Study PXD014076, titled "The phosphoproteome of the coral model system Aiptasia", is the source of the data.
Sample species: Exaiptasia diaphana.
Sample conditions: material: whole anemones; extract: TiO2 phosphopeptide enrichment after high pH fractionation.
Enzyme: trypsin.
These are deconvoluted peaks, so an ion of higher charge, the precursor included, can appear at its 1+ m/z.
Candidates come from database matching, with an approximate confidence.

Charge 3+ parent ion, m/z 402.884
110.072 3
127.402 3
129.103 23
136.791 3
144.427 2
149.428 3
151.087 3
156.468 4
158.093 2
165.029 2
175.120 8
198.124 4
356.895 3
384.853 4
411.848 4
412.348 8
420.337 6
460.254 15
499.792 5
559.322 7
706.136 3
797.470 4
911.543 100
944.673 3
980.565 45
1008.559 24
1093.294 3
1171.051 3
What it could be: {"KS[+79.9663]PVRVPSTR": "99%"}
PTMs: phosphorylation on S2 | Molecular formula: C48H88N17O17P | Explained intensity: 63% | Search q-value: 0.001 | From protein: Telomeric repeat-binding factor 2-interacting protein 1 (A0A913YBT1)
Peak assignments:
y1 175.120
y4 460.254
y5 559.322
y8 911.543
y1-NH3 158.093
y7-NH3 797.470
y9-H3PO4 980.565
b2-H3PO4 198.124